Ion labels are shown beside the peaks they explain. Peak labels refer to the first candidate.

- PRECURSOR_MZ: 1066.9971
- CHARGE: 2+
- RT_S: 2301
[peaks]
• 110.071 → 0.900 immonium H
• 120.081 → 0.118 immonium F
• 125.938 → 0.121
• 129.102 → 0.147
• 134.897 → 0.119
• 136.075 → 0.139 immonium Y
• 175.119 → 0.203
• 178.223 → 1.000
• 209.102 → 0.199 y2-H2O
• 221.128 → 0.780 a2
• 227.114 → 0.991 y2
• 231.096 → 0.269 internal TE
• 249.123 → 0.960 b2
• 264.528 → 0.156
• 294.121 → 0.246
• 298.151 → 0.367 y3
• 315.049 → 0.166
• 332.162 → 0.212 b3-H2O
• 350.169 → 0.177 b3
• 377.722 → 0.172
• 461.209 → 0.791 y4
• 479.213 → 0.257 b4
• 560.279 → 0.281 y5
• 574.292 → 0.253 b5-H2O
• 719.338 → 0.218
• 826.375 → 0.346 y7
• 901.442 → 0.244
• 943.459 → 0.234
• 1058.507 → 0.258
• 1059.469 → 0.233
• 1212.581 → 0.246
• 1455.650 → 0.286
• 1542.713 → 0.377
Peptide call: TFTELSNENSALHEVYAHA
Est. probability: 0.90
Other possibilities: none
Mods: none
Elemental formula: C93H137N25O33
Calculated mass: 2131.9811 Da
Precursor error: -0.7 ppm
Measured neutral mass: 2131.980 Da
Termini: one end was not made by the enzyme

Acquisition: Experimental condition: run type: standard; material: synthetic tryptic peptide pool. Mass spectrometer: Orbitrap Fusion ETD. Fragmentation method: HCD. The sample consists of synthetic peptides.